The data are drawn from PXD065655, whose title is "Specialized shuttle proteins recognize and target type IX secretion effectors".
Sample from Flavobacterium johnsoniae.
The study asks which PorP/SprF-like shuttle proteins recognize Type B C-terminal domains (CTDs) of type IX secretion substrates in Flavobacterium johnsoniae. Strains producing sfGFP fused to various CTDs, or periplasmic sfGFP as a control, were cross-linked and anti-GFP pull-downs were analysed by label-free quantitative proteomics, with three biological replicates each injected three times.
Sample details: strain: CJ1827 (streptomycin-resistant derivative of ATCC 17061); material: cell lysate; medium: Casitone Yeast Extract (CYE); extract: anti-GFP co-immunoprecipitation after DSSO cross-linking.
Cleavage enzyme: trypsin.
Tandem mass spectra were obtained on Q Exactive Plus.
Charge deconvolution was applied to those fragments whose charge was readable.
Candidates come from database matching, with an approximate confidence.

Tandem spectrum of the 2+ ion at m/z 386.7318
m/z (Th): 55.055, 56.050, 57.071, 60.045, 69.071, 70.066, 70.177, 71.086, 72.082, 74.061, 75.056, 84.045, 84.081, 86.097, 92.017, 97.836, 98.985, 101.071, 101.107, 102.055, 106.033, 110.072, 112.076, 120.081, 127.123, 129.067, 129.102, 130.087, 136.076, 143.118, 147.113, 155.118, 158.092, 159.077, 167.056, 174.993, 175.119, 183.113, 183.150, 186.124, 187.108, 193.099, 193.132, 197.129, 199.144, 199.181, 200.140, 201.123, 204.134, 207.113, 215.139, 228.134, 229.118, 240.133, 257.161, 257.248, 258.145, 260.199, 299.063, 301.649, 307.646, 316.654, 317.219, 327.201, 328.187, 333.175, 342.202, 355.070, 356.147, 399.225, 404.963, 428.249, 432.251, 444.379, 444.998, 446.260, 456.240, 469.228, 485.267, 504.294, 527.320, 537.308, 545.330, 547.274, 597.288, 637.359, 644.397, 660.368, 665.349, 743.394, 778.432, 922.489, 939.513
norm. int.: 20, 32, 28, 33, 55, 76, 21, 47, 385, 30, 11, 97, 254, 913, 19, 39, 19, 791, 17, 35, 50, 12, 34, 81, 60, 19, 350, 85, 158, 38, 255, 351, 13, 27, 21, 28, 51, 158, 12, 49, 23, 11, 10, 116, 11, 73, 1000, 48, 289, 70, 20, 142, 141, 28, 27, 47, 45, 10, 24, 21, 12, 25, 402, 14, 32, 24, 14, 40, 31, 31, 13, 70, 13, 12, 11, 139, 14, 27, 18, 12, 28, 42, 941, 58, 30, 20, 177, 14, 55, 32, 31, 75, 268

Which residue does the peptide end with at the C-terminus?
Lysine, K.

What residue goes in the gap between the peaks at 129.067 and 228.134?
The residue matching the gap of 99.067 is valine (V), residue mass 99.068.

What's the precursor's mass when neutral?
Mass (neutral) 771.449 Da, computed as (m/z − 1.00728) × 2.

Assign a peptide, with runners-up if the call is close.
(cam)-AVVELGK
How sure: strong

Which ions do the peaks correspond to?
{"y1": 147.11, "y2": 204.13, "y3": 317.22, "y4": 446.26, "y5": 545.33, "y6": 644.40, "b1": 129.07, "b2": 228.13, "b3": 327.20, "y1-H2O": 129.10, "y1-NH3": 130.09, "y2-H2O": 186.12, "y2-NH3": 187.11, "y4-H2O": 428.25, "y5-H2O": 527.32, "a1": 101.07, "a2": 200.14, "VV internal": 199.14, "VE-CO internal": 201.12, "VE internal": 229.12, "VVE internal": 328.19, "VEL internal": 342.20, "VELG internal": 399.23, "Imm-V": 72.08, "Imm-E-H2O": 84.05, "Imm-K-NH3": 84.08, "Imm-L/I": 86.10, "Imm-K": 101.11, "Imm-E": 102.06}

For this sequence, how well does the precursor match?
0.0 ppm, based on a calculated m/z of 386.7318.